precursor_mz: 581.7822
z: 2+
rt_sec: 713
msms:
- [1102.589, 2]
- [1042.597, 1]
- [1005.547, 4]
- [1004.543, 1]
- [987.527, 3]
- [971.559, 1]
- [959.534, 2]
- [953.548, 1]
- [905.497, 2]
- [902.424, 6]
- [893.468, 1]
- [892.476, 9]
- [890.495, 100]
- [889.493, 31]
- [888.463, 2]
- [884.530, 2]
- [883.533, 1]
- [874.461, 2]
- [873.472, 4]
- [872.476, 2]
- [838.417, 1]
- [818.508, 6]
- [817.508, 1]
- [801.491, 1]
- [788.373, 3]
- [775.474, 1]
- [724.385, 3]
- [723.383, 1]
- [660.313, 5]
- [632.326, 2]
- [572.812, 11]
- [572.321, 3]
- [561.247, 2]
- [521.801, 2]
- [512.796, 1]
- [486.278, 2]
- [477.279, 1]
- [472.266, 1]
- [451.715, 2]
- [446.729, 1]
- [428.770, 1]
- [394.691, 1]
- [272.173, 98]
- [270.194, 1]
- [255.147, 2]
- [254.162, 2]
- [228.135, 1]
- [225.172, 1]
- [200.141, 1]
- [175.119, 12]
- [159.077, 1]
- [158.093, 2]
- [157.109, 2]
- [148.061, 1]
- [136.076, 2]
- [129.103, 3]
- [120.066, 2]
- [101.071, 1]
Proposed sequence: M[Oxidation]REQVQNIE
Assignment confidence: 0.90
Calculated mass: 1161.5448 Da
Share of listed intensity explained: 6%
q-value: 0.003
Order not fixed by the main ion series: M1-Q4
Ion assignments: 902.424 is b(7), 660.313 is b(5), 788.373 is b(6), 561.247 is b(4), 451.715 is b(7)++, 394.691 is b(6)++, 101.071 is immonium Q, 148.061 is y(1), 838.417 is b(7)-CH4SO

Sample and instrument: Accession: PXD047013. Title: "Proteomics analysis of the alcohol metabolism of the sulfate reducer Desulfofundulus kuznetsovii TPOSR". The sample analysed here came from Desulfofundulus sp. TPOSR. Sample conditions: strain: TPOSR (DSM 110707); genome: GCF_011393055.1; material: cells; treatment: lactate (20 mM) as electron donor; time: mid-exponential phase. Protease: trypsin. The fragmentation method was HCD, and the measurements were made on Orbitrap Exploris 480.